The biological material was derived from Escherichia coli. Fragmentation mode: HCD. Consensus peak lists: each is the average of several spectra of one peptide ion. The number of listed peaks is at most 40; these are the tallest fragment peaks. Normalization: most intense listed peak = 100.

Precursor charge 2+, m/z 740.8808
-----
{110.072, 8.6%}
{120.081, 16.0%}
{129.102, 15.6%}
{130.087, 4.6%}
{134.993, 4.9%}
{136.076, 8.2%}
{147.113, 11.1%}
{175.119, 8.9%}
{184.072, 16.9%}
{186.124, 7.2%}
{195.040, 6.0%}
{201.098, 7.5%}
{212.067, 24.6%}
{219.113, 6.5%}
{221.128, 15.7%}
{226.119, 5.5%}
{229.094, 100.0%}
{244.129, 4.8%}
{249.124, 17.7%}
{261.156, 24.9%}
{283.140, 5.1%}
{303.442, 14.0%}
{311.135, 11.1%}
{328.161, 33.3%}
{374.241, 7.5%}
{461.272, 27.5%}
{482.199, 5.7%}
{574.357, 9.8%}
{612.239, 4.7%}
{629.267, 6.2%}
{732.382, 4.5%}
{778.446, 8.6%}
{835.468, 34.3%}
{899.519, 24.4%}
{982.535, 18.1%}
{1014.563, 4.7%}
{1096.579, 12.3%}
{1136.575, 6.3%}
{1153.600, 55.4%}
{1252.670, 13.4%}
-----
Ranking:
* NNVGNFGGFLSINK | 99%
Formula: C66H101N19O20 | Intensity explained: 74% | Stretches of unproven order: G8-F9
Annotation: [(120.08, "imm. F"), (129.10, "y1-H2O"), (130.09, "y1-NH3"), (147.11, "y1"), (201.10, "a2"), (212.07, "b2-NH3"), (229.09, "b2"), (244.13, "y2-NH3"), (261.16, "y2"), (311.14, "b3-NH3"), (328.16, "b3"), (374.24, "y3"), (461.27, "y4"), (482.20, "b5-NH3"), (574.36, "y5"), (629.27, "b6-NH3"), (778.45, "y7"), (835.47, "y8"), (982.54, "y9"), (1096.58, "y10"), (1136.58, "y11-NH3"), (1153.60, "y11"), (1252.67, "y12")]